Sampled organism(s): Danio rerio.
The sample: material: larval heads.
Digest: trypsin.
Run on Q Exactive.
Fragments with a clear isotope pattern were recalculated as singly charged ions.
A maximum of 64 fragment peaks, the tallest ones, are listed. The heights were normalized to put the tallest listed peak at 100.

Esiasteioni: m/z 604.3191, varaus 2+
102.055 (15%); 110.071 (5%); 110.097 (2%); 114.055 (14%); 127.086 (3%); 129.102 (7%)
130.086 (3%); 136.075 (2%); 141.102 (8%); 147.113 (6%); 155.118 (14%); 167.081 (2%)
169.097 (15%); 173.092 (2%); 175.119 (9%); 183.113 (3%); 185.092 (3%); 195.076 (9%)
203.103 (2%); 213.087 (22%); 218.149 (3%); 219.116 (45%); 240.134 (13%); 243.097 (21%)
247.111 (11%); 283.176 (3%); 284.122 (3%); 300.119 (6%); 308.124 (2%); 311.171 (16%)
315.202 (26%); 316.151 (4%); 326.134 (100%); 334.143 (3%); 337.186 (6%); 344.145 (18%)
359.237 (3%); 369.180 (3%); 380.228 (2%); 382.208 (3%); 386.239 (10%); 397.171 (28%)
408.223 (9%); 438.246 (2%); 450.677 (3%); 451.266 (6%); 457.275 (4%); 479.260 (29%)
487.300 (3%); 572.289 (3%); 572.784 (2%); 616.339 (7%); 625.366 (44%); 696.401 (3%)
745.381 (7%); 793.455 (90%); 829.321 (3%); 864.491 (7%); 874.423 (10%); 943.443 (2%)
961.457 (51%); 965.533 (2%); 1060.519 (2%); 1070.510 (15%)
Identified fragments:
147.113  y(1)
218.149  y(2)
315.202  y(3)
386.239  y(4)
457.275  y(5)
625.366  y(7)
696.401  y(8)
793.455  y(9)
864.491  y(10)
965.533  y(11)
114.055  b(1)
243.097  b(2)
344.145  b(3)
129.102  y(1)-H2O
130.086  y(1)-NH3
326.134  b(3)-H2O
397.171  b(4)-H2O
316.151  a(3)
141.102  internal AP-CO
169.097  internal AP
173.092  internal TA
240.134  internal APA
311.171  internal APAA
337.186  internal APAP
408.223  internal PAPAA
479.260  internal PAPAAA
102.055  imm E
Sequence: [Acetyl]-AETAPAPAAAPAK
Reliability: almost certain
Formula: C53H86N14O18
Calculated mass: 1206.6245 Da
Precursor error: -0.7 ppm
Intensity explained: 64%
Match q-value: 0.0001
Protein: Histone H1 (histh1l1, Q568D0)
Location: 2-14
Measured neutral mass: 1206.624 Da
Residues whose order the peaks leave open: P7-A8